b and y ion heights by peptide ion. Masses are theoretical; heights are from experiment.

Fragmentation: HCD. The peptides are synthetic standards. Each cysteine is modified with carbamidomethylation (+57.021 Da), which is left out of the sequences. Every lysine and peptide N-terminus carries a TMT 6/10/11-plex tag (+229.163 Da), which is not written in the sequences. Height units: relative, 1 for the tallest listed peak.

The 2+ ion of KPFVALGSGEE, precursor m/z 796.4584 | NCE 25
-----
148.060 = 0.13 = y1
277.103 = 0.04 = y2
334.124 = 0.04 = y3
421.157 = 0.08 = y4
478.178 = 0.10 = y5
501.331 = 1.00 = b5²⁺
557.873 = 0.80 = b6²⁺
586.384 = 0.67 = b7²⁺
587.428 = 0.55 = b1
591.262 = 0.11 = y6
629.900 = 0.54 = b8²⁺
658.411 = 0.43 = b9²⁺
662.299 = 0.07 = y7
722.932 = 1.00 = b10²⁺
-----

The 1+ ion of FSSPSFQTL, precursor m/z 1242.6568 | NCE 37
-----
132.102 = 0.04 = y1
233.150 = 0.03 = y2
361.208 = 0.01 = y3
377.239 = 0.87 = b1
464.271 = 1.00 = b2
551.303 = 0.91 = b3
648.355 = 0.02 = b4
692.361 = 0.04 = y6
735.387 = 0.41 = b5
882.456 = 0.16 = b6
1010.514 = 0.14 = b7
1111.562 = 0.02 = b8
-----

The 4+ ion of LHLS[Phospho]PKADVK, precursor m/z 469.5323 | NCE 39
-----
240.660 = 0.28 = b2²⁺
297.202 = 0.04 = b3²⁺
331.208 = 0.02 = y4²⁺
343.254 = 0.78 = b1
372.578 = 0.04 = y6³⁺
376.276 = 0.54 = y1
380.701 = 0.03 = b4²⁺
405.574 = 0.04 = b6³⁺
467.595 = 0.02 = b8³⁺
475.344 = 0.58 = y2
480.313 = 1.00 = b2
509.837 = 0.24 = y5²⁺
558.363 = 0.61 = y6²⁺
590.371 = 0.25 = y3
661.408 = 0.22 = y4
-----

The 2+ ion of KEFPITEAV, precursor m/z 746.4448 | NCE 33
-----
118.086 = 0.03 = y1
189.123 = 0.06 = y2
419.214 = 0.02 = y4
480.800 = 0.15 = b4²⁺
537.342 = 0.49 = b5²⁺
587.428 = 0.02 = b1
587.865 = 0.40 = b6²⁺
629.350 = 0.05 = y6
652.387 = 1.00 = b7²⁺
687.905 = 0.72 = b8²⁺
716.471 = 0.08 = b2
776.419 = 0.01 = y7
863.539 = 0.12 = b3
960.592 = 0.01 = b4
1073.676 = 0.09 = b5
1174.724 = 0.03 = b6
1303.766 = 0.03 = b7
-----

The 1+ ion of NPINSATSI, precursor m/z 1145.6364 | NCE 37
-----
219.134 = 0.01 = y2
344.213 = 1.00 = b1
441.266 = 0.36 = b2
554.350 = 0.20 = b3
668.393 = 0.19 = b4
755.425 = 0.12 = b5
826.462 = 0.05 = b6
927.510 = 0.03 = b7
-----

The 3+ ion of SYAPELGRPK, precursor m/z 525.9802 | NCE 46
-----
237.168 = 0.06 = y2²⁺
317.202 = 0.35 = b1
343.729 = 0.02 = y4²⁺
376.276 = 0.28 = y1
400.271 = 0.13 = y5²⁺
473.328 = 0.96 = y2
480.266 = 0.55 = b2
513.319 = 0.19 = y7²⁺
548.837 = 0.08 = y8²⁺
551.303 = 1.00 = b3
552.306 = 0.22 = b8²⁺
630.369 = 0.05 = y9²⁺
648.355 = 0.04 = b4
686.451 = 0.04 = y4
777.398 = 0.42 = b5
799.535 = 0.08 = y5
890.482 = 0.04 = b6
928.578 = 0.03 = y6
947.504 = 0.03 = b7
1025.630 = 0.34 = y7
1096.668 = 0.07 = y8
1103.605 = 0.04 = b8
1259.731 = 0.03 = y9
-----

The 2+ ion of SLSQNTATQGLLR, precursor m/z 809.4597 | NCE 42
-----
175.119 = 0.97 = y1
288.203 = 0.13 = y2
317.202 = 1.00 = b1
401.287 = 0.07 = y3
430.286 = 0.44 = b2
458.309 = 0.19 = y4
517.318 = 0.40 = b3
586.367 = 0.10 = y5
645.377 = 0.38 = b4
687.415 = 0.10 = y6
758.452 = 0.16 = y7
759.420 = 0.41 = b5
859.500 = 0.15 = y8
860.468 = 0.26 = b6
931.505 = 0.18 = b7
973.543 = 0.13 = y9
1032.552 = 0.09 = b8
1101.601 = 0.08 = y10
1160.611 = 0.04 = b9
1188.633 = 0.18 = y11
1217.632 = 0.08 = b10
1301.717 = 0.09 = y12
-----

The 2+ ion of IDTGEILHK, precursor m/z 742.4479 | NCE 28
-----
343.254 = 0.45 = b1
376.276 = 1.00 = y1
458.281 = 0.81 = b2
513.335 = 0.66 = y2
559.329 = 0.18 = b3
626.419 = 0.36 = y3
739.503 = 0.26 = y4
745.393 = 0.40 = b5
858.477 = 0.46 = b6
925.567 = 0.19 = y6
971.561 = 0.51 = b7
1026.615 = 0.48 = y7
1108.620 = 0.30 = b8
1141.641 = 0.34 = y8
-----